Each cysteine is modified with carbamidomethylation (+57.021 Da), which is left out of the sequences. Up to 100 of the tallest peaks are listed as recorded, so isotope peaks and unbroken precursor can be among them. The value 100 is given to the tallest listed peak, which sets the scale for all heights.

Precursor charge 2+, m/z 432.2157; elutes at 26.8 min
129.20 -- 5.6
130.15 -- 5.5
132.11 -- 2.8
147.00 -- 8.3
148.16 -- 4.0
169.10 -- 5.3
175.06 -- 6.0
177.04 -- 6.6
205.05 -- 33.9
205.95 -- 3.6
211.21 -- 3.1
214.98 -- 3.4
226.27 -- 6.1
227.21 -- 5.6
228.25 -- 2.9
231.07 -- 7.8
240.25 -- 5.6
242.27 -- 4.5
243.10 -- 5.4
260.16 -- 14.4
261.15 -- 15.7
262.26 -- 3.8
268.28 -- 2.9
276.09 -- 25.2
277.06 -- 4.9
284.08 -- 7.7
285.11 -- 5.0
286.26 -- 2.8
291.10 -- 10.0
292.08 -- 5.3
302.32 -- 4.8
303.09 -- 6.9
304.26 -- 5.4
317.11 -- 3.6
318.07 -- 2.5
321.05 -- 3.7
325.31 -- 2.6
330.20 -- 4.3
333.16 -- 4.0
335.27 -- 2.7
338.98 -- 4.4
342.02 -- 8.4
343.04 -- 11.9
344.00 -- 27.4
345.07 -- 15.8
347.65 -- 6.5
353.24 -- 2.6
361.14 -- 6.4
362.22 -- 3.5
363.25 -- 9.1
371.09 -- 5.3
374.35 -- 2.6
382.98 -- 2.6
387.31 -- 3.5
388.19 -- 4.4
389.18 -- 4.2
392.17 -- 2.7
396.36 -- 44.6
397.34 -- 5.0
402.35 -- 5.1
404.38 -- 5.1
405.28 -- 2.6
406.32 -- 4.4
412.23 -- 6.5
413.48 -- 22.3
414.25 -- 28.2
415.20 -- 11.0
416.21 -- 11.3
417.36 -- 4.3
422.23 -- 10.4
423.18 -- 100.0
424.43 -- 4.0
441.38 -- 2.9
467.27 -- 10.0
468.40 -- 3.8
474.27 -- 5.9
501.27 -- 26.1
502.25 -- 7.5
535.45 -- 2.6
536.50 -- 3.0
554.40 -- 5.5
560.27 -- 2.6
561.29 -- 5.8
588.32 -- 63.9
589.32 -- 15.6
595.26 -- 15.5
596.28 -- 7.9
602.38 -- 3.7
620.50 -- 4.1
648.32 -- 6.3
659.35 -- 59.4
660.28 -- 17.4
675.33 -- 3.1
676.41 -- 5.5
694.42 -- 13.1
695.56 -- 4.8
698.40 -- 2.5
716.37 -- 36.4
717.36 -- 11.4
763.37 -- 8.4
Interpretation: FGASAPGEK
Confidence: confident
Runners-up: none in contention
Modified residues: none
Intensity explained: 44%
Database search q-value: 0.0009
From protein: Transketolase (HNR31_003258, A0A7V9Z9A5)
Residues: 638-646
Taxon: Thermaerobacillus caldiproteolyticus
Measured neutral mass: 862.417 Da
Order not shown by the fragments: A5-P6, G7-E8
Fragment matches: parent-H2O^2 = 423.18, y6 = 588.32, y7 = 659.35, y8 = 716.37, b2 = 205.05, y5 = 501.27, b3 or y2 = 276.09, y7 13C = 660.28, y6 13C = 589.32, b8 = 717.36, b5-H2O = 416.21, b4 = 363.25, y1 = 147.00, y5 13C = 502.25, y4-H2O = 412.23, b5-H2O 13C = 417.36, y3 = 333.16, y8-H2O = 698.40

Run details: Organism(s): Thermaerobacillus caldiproteolyticus. Recorded for this sample: strain: 1A02591; material: culture supernatant (secretome); medium: casein medium (0.3% casein, 0.2% yeast extract, artificial seawater, pH 7.5); time: 12 h growth at 55°C; extract: TCA/acetone precipitated proteins, trypsin digest; genome: JAEILW000000000. The proteins underwent trypsin digestion. The instrument in this experiment was LTQ Orbitrap Elite; ions were fragmented by CID. The fragment scans are low resolution (about ±0.5 m/z).